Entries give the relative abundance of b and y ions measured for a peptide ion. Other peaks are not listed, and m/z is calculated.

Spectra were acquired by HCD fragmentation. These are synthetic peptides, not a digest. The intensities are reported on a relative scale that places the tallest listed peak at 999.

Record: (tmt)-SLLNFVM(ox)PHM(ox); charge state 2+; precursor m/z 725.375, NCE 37
303.112 310 y2
317.202 120 b1
400.165 460 y3
430.286 230 b2
543.370 290 b3
547.200 20 y4
642.852 40 b9(2+)
657.413 849 b4
804.482 999 b5
903.550 829 b6
1050.586 280 b7

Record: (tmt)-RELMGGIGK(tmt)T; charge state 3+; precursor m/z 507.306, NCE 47
120.066 130 y1
193.639 260 b1(2+)
258.161 460 b2(2+)
314.703 100 b3(2+)
380.223 60 b4(2+)
386.271 270 b1
408.734 120 b5(2+)
437.244 260 b6(2+)
477.323 240 y2
493.786 50 b7(2+)
515.314 170 b2
522.297 40 b8(2+)
534.345 999 y3
628.398 130 b3
647.429 70 y4
704.450 70 y5
759.438 90 b4
761.472 190 y6
816.460 140 b5
873.481 440 b6
892.512 40 y7
986.565 50 b7
1043.587 180 b8

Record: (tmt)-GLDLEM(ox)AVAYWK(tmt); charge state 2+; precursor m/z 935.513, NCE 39
287.192 200 b1
376.276 509 y1
400.276 180 b2
515.303 999 b3
562.355 420 y2
628.387 200 b4
725.418 260 y3
757.429 320 b5
796.456 290 y4
895.524 90 y5
966.561 80 y6
975.502 50 b7
1074.570 30 b8
1145.607 30 b9

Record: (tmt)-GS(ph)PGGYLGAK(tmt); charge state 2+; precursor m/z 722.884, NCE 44
287.192 999 b1
376.276 679 y1
447.313 270 y2
454.190 80 b2
504.334 629 y3
617.418 300 y4
665.286 20 b5
780.482 60 y5
837.503 100 y6
894.525 90 y7
991.577 130 y8

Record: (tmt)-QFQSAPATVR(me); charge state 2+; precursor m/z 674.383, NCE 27
189.135 979 y1
288.203 50 y2
358.229 999 b1
505.297 310 b2
557.341 250 y5
628.378 140 y6
633.356 250 b3
715.410 270 y7
720.388 210 b4
791.425 549 b5
843.468 200 y8
959.515 80 b7
990.537 400 y9
1060.562 150 b8
1159.631 210 b9

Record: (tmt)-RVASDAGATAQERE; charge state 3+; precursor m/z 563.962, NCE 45
148.060 30 y1
193.639 100 b1(2+)
243.174 10 b2(2+)
278.692 30 b3(2+)
304.162 160 y2
322.208 60 b4(2+)
379.722 999 b5(2+)
386.271 50 b1
415.240 80 b6(2+)
433.204 70 y3
443.751 310 b7(2+)
479.269 210 b8(2+)
529.793 150 b9(2+)
561.263 150 y4
565.312 50 b10(2+)
629.341 30 b11(2+)
632.300 260 y5
643.409 30 b4
693.862 20 b12(2+)
733.348 220 y6
758.436 140 b5
804.385 80 y7
829.473 20 b6
861.406 120 y8
886.494 90 b7
932.443 120 y9
957.531 40 b8
1047.470 20 y10
1058.579 10 b9
1129.616 20 b10
1134.502 10 y11

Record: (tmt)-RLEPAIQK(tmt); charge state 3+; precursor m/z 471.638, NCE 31
193.639 30 b1(2+)
250.181 20 b2(2+)
252.671 70 y2(2+)
309.213 30 y3(2+)
314.703 999 b3(2+)
363.229 150 b4(2+)
376.276 450 y1
393.258 80 y5(2+)
398.748 509 b5(2+)
455.290 390 b6(2+)
504.334 799 y2
519.319 180 b7(2+)
617.418 320 y3
628.398 789 b3
688.456 70 y4
785.508 460 y5
796.488 260 b5
909.572 100 b6

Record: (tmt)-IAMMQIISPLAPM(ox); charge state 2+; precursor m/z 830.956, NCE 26
166.053 40 y1
263.106 999 y2
334.143 100 y3
544.280 80 y5
631.312 30 y6
676.372 10 b4
804.431 40 b5
917.515 70 b6
1030.599 110 b7
1117.631 130 b8
1327.768 30 b10
1398.805 100 b11

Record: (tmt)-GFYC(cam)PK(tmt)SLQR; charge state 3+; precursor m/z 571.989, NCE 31
175.119 719 y1
287.192 80 b1
303.178 40 y2
416.262 40 y3
434.260 160 b2
479.306 180 y6(2+)
503.294 70 y4
559.321 100 y7(2+)
597.323 310 b3
606.336 500 b6(2+)
640.853 260 y8(2+)
649.852 420 b7(2+)
706.394 619 b8(2+)
714.387 130 y9(2+)
757.354 160 b4
770.423 999 b9(2+)
957.604 80 y6
1117.635 20 y7

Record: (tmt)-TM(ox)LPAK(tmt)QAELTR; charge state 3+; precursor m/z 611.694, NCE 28
175.119 899 y1
331.218 300 b1
389.251 300 y3
478.253 100 b2
558.846 100 b6(2+)
589.330 100 y5
621.872 999 y9(2+)
622.875 200 b7(2+)
678.414 300 y10(2+)
717.389 100 y6
722.915 300 b9(2+)
829.981 100 b11(2+)
1242.737 400 y9

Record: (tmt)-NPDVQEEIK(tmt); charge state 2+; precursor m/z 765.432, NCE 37
344.213 999 b1
376.276 490 y1
441.266 70 b2
489.360 280 y2
556.293 599 b3
593.829 20 y8(2+)
618.402 200 y3
655.361 150 b4
747.445 170 y4
783.420 110 b5
875.504 140 y5
912.462 90 b6
974.572 190 y6
1041.505 150 b7
1089.599 40 y7
1154.589 50 b8
1186.652 280 y8

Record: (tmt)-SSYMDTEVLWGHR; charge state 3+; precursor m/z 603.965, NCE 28
175.119 238 y1
278.143 95 y4(2+)
312.178 48 y2
334.685 143 y5(2+)
369.199 428 y3
384.219 95 y6(2+)
499.264 95 y8(2+)
555.279 999 y4
567.298 380 b3
668.363 714 y5
698.338 238 b4
767.431 380 y6
813.365 380 b5
818.387 48 b12(2+)
896.474 190 y7
914.413 143 b6
1043.455 523 b7
1112.548 48 y9
1142.524 190 b8
1255.608 95 b9

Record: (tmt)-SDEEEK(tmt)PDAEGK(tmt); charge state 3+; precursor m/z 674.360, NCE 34
317.202 40 b1
376.276 40 y1
423.232 20 y6(2+)
432.229 170 b2
433.297 140 y2
561.272 50 b3
562.340 30 y3
588.811 250 b6(2+)
601.861 160 y7(2+)
633.377 509 y4
666.382 80 y8(2+)
690.314 80 b4
694.851 999 b8(2+)
730.904 50 y9(2+)
748.404 40 y5
794.891 90 b10(2+)
795.425 230 y10(2+)
819.357 80 b5
845.457 200 y6
852.938 40 y11(2+)